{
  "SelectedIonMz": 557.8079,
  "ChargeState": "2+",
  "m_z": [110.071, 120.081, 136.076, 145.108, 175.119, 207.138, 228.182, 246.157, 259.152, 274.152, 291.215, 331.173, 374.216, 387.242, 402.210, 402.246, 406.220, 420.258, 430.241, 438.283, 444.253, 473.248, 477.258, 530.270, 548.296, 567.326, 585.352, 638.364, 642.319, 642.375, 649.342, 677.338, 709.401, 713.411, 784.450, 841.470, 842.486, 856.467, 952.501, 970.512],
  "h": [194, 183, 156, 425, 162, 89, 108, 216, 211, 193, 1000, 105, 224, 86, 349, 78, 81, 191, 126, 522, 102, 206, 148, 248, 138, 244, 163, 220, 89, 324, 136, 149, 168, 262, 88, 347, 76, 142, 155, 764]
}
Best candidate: (+144.10)-EGAAGFFK(+144.10)
Assignment confidence: almost certain, 99%
Elemental formula: C47[13C]6H79N11[15N]2O13
Theoretical neutral mass: 1113.6062 Da
Precursor error: -4.5 ppm
Share of listed intensity explained: 58%
Bonds covered: 7 of 7
Residues whose order the peaks leave open: none
Fragment matches: 291.22 is y1; 438.28 is y2; 145.11 is tag ion; 402.21 is b3; 841.47 is y7; 642.38 is y4; 713.41 is y5; 530.27 is b5; 374.22 is a3; 246.16 is a1; 473.25 is b4; 274.15 is b1; 120.08 is Imm-F; 585.35 is y3; 677.34 is b6; 649.34 is a6; 331.17 is b2; 784.45 is y6

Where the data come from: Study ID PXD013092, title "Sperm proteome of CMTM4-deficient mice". The sample is from Mus musculus. Experimental condition: material: sperm; itraq mix: Cmtm4 knockout and wild type. Digestion of the proteins employed trypsin. The mass spectrometer used for acquisition was Q Exactive.